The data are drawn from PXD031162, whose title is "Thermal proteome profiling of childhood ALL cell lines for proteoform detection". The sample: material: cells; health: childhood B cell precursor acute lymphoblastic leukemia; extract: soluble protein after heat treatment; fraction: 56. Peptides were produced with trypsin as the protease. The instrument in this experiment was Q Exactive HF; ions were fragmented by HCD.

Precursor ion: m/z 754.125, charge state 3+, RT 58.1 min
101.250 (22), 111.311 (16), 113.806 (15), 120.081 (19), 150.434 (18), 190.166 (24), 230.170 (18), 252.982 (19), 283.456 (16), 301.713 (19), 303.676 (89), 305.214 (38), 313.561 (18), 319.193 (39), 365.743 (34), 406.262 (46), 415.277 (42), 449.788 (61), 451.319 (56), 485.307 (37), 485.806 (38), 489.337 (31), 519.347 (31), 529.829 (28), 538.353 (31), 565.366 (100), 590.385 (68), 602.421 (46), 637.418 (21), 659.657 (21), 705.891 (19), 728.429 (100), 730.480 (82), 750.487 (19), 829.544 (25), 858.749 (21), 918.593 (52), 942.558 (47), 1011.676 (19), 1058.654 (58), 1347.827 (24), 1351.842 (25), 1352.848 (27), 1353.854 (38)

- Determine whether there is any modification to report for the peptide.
  Yes. Present: a TMTpro tag on the N-terminus and a TMTpro tag on K15.

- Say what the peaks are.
  y1 at 451.319 | y2 at 565.366 | y3 at 728.429 | y5 at 942.558 | b2 at 489.337 | b3 at 602.421 | b4 at 730.480 | b5 at 829.544 | b8 at 1058.654 | imm. F at 120.081 | whole tag at 305.214

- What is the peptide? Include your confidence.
  * (+304.21)-AIIQVSAALFTLYNK(+304.21) (prob. 99%)

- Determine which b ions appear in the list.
  b2, b3, b4, b5 and b8.

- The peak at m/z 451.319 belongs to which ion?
  m/z 451.319, ion y1, the last residue (K), charge 1+.

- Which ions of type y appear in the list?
  y1, y2, y3 and y5.